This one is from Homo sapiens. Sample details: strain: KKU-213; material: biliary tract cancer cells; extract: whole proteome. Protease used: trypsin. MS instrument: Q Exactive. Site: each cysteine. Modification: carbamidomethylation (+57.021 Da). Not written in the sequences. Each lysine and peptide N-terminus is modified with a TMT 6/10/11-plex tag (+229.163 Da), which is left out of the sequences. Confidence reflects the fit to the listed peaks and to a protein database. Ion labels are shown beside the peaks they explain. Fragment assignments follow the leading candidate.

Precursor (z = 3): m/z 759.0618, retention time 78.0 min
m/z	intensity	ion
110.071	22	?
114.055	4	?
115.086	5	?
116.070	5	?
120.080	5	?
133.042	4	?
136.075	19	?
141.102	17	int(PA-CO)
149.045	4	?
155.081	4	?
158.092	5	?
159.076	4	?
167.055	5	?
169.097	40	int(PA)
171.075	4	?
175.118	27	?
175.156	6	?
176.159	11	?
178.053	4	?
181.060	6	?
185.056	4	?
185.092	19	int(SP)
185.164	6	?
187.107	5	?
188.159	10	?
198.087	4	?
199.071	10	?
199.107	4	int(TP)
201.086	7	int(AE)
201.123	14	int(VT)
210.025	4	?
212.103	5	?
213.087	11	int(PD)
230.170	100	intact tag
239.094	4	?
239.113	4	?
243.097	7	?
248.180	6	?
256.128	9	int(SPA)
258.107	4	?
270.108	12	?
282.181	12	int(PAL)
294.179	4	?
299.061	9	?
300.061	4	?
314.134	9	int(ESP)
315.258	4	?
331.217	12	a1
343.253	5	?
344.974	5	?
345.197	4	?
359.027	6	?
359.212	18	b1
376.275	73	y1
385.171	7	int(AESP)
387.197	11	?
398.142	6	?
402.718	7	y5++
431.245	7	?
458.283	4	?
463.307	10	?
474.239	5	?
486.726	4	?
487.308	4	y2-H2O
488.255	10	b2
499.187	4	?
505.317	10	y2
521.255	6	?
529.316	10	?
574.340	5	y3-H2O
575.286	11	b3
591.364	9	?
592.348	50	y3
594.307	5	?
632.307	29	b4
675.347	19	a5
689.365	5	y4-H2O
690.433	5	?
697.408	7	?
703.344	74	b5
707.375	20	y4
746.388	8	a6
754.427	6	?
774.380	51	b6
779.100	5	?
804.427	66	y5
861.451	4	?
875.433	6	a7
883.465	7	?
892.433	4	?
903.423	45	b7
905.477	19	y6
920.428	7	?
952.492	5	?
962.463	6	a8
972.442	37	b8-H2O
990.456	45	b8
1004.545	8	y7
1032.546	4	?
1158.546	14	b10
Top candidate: EESGAAESPALVTPDSEK - almost certain, 99%
Modified residues: only the fixed ones
Elemental formula: C91[13C]8H161N21[15N]2O37
Monoisotopic mass: 2274.1633 Da
Mass error: +0.1 ppm
Explained intensity: 69%
Protein's organism: Homo sapiens
Measured neutral mass: 2274.164 Da